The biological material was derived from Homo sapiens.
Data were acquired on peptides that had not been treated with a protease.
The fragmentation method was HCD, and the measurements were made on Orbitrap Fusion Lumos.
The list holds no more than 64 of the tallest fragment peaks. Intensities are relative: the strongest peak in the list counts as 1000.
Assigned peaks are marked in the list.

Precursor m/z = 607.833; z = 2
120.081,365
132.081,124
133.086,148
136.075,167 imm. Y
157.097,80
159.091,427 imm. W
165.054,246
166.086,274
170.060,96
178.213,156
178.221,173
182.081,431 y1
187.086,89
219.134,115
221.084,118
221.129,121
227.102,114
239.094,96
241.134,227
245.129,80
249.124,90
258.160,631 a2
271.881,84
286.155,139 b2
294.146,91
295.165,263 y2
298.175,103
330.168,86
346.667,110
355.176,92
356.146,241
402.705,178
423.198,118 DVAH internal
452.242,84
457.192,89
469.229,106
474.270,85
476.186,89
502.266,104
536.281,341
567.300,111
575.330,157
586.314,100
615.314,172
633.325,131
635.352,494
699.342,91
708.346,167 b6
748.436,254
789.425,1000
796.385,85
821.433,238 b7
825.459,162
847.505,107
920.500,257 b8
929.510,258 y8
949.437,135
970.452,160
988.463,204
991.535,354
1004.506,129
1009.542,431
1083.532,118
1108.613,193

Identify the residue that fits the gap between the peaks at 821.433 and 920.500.
The gap comes to 99.067. The residue that fits is valine (V), residue mass 99.068.

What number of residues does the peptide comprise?
Number of residues: 10.

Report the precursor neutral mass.
Result 1213.651 Da; calc: (m/z − 1.00728) × 2.

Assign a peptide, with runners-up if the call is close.
WVDVAHLVLY (99%)

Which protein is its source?
PHD finger protein 1 (PHF1, O43189), residues 251 to 260.

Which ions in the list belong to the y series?
y1, y2 and y8.